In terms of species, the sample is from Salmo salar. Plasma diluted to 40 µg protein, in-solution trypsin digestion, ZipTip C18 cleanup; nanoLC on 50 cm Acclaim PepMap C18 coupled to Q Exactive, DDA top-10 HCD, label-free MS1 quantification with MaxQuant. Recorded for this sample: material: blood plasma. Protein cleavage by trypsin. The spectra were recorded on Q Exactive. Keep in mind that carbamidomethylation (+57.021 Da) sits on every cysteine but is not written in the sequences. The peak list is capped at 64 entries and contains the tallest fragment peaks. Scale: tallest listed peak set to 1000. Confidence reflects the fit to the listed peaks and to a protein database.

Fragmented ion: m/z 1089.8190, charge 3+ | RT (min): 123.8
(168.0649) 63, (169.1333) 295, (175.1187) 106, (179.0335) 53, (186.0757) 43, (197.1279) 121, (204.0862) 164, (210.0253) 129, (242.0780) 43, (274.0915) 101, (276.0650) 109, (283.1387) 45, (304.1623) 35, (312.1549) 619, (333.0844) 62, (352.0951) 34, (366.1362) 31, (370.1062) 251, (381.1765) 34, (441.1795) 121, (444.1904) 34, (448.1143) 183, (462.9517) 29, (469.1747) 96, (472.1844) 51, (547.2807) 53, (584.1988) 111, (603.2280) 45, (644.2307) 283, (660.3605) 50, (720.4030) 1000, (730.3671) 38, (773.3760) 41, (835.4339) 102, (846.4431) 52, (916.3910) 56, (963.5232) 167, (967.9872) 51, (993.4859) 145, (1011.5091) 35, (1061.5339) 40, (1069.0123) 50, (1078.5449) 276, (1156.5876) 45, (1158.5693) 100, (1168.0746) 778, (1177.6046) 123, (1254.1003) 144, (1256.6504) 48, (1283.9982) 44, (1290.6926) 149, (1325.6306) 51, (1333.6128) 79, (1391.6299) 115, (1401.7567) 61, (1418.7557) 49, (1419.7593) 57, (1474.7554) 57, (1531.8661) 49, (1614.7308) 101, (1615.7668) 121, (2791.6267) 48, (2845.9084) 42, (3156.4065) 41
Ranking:
- CEPVDCGDPDTSSDEALQ[Deamidated]LVDKDPSTLFR (40%)
- another sequence or form (60%)
Labelled peaks: 169.1333 is internal PV-CO | 175.1187 is y1 | 197.1279 is internal PV | 276.0650 is internal DC | 312.1549 is internal PVD | 333.0844 is internal DCG | 448.1143 is internal DCGD | 472.1844 is internal PVDC | 603.2280 is internal PDTSSD | 644.2307 is internal PVDCGD | 720.4030 is y6 | 835.4339 is y7 | 963.5232 is y8 | 967.9872 is y17^2 | 1011.5091 is y18^2 | 1061.5339 is y9-NH3 | 1078.5449 is y9 | 1168.0746 is y21^2 | 1177.6046 is y10 | 1254.1003 is y23^2 | 1290.6926 is y11 | 1391.6299 is y25^2 | 1401.7567 is y12-H2O | 1419.7593 is y12